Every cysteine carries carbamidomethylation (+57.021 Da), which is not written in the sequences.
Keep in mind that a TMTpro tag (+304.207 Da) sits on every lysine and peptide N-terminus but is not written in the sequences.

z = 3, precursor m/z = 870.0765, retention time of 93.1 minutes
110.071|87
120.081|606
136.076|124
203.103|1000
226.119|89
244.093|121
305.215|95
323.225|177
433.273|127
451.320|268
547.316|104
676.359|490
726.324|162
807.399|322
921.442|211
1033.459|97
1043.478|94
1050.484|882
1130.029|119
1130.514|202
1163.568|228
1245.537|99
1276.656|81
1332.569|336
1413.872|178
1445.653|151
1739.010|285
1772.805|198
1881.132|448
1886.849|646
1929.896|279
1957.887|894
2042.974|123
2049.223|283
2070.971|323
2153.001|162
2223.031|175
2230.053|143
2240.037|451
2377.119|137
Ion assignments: none
Proposed peptide: none found

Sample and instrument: The sample is from Rattus norvegicus. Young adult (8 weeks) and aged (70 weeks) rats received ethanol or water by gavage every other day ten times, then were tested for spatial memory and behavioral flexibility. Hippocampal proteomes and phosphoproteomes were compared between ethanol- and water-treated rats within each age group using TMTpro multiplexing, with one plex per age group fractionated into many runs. Conditions of this sample: material: hippocampus; time: aged (70 weeks old at start); tmt mix: ethanol gavage and water gavage rats; fraction: 15. The sample was digested using trypsin. Measurements were performed with Q Exactive HF as the instrument.